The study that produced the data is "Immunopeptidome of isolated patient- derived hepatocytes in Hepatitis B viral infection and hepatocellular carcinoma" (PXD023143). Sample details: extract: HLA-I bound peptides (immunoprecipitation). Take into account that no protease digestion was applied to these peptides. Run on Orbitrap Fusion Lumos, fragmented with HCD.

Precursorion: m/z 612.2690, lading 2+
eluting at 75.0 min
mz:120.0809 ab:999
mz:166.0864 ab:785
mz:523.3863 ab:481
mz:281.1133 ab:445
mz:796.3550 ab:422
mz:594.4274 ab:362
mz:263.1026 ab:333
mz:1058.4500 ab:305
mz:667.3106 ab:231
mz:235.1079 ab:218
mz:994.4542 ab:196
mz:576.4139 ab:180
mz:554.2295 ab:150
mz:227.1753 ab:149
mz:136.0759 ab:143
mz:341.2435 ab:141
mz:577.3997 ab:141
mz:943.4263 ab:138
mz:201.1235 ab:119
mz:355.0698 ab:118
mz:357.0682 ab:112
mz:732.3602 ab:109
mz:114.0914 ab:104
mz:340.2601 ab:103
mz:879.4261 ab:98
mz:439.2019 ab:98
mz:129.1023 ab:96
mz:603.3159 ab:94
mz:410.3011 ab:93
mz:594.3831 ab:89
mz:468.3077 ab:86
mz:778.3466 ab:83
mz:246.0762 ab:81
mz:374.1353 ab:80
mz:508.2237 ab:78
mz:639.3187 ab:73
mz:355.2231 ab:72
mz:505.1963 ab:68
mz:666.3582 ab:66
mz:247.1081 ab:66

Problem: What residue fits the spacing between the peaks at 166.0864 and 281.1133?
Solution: The step is 115.0269; aspartate (D) has residue mass 115.0269 and matches it.

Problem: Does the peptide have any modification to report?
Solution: Affirmative: oxidation on M3.

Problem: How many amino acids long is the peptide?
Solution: 9 residues in total.

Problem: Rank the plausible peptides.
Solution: {"KYM[Oxidation]DIEFDF": "very strong"}

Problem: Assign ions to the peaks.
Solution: {"166.0864": "y1 +F", "281.1133": "y2 +D", "439.2019": "b3 +KYM[Oxidation]", "554.2295": "b4 +D", "667.3106": "b5 +I", "796.3550": "b6 +E", "943.4263": "b7 +F", "1058.4500": "b8 +D", "263.1026": "y2-H2O", "603.3159": "b5-CH4SO", "732.3602": "b6-CH4SO", "778.3466": "b6-H2O", "879.4261": "b7-CH4SO", "994.4542": "b8-CH4SO", "639.3187": "a5", "505.1963": "internal M[Oxidation]DIE", "120.0809": "immonium F", "136.0759": "immonium Y"}

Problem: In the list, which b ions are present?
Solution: b3, b4, b5, b6, b7 and b8.